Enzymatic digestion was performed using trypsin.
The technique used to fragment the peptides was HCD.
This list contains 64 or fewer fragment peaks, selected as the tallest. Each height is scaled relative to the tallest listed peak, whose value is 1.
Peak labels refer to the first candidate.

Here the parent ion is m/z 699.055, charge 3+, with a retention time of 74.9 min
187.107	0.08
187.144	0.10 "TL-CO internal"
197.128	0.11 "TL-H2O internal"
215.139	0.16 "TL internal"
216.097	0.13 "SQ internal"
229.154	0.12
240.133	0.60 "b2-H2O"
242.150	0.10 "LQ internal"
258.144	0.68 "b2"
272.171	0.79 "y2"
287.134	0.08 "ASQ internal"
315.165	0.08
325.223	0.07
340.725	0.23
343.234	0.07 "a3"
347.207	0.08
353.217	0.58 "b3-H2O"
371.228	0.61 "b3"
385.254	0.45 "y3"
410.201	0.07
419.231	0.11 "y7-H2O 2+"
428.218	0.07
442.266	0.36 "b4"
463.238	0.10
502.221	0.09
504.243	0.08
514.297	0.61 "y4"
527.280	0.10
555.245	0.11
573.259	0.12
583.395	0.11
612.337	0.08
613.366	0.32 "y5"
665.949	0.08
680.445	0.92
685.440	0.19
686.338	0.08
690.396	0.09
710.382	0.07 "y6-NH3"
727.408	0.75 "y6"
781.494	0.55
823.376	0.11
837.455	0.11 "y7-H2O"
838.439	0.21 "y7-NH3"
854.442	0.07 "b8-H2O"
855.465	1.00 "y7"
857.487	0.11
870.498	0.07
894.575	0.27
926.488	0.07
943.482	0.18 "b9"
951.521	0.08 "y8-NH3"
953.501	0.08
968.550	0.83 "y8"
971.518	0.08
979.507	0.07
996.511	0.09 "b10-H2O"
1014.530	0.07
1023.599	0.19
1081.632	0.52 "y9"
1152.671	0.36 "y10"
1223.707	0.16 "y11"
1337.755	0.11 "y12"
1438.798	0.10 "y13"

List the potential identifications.
[+43.0058]-LTLASQTNAALLQNVELPR
Assignment confidence: 99%